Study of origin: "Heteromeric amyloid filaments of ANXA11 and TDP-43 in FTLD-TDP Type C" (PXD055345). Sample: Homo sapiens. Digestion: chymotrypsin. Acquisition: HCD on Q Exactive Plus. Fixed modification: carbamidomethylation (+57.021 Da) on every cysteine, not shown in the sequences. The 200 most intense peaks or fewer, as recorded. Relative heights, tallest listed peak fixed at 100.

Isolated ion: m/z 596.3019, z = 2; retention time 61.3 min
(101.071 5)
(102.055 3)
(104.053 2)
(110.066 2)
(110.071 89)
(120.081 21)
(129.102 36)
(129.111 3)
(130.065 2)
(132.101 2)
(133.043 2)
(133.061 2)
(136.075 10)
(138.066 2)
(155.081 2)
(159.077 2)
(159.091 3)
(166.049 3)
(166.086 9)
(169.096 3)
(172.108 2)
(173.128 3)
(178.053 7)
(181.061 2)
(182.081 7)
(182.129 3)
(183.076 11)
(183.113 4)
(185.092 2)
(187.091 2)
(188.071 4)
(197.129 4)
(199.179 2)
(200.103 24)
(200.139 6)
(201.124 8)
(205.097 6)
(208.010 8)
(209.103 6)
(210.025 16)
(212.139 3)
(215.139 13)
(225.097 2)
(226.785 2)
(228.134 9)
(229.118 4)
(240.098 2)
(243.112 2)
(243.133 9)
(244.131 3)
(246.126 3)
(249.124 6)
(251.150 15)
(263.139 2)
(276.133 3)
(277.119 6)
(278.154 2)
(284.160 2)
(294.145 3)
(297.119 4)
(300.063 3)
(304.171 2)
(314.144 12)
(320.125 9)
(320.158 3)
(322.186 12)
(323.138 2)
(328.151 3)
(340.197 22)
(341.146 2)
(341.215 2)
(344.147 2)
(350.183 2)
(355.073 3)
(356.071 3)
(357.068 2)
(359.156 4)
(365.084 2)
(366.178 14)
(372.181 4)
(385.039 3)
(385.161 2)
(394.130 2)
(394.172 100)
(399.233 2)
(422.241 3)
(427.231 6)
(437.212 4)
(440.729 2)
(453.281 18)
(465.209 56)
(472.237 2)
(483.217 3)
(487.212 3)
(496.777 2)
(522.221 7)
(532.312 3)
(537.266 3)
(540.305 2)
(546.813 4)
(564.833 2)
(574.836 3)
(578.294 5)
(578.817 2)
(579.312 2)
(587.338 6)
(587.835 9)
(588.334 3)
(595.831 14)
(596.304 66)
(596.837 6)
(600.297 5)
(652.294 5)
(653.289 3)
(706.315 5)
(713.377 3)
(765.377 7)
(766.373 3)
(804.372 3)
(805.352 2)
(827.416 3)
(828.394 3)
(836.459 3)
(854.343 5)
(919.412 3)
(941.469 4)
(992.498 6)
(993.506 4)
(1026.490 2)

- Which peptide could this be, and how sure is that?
  AQNLIDDKQF
ID confidence: 99%

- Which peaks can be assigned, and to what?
  101.071  Imm-Q
120.081  Imm-F
166.086  y1
172.108  a2
183.076  b2-NH3
200.103  b2
276.133  y2-H2O
277.119  y2-NH3
294.145  y2
297.119  b3-NH3
314.144  b3
399.233  a4
422.241  y3
427.231  b4
440.729  b8-H2O²⁺
537.266  y4
596.304  prec²⁺
652.294  y5
765.377  y6
766.373  y6+i
992.498  y8
993.506  y8+i

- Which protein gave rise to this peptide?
  SH3 and multiple ankyrin repeat domains protein 3 (SHANK3, Q9BYB0), residues 173 to 182.

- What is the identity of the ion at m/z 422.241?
  It is y3 at m/z 422.241: the last 3 residues (KQF), charge 1+.